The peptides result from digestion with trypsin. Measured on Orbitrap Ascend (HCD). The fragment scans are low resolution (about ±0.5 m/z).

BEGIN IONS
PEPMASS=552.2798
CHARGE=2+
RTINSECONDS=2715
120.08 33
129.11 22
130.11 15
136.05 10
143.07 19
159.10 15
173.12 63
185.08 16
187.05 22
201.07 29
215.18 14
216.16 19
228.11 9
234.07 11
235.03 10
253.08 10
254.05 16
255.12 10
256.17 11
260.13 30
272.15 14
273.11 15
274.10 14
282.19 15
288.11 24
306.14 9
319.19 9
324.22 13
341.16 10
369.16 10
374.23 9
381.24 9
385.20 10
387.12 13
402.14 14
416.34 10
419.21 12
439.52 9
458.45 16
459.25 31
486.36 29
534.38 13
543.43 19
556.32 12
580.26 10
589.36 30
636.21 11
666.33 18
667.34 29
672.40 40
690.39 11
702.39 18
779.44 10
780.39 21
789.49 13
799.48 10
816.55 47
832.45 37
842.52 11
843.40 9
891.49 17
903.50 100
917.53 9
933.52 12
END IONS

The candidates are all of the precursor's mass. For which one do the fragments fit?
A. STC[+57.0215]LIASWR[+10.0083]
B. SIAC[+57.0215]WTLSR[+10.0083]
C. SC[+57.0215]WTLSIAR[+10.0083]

SIAC[+57.0215]WTLSR[+10.0083], labeled B.

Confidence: high
Fragment ions:
159.10	Imm-W
173.12	a2
185.08	y1
201.07	b2
272.15	y2 or b3
385.20	y3
486.36	y4
543.43	prec-H2O^2
672.40	y5
832.45	y6
903.50	y7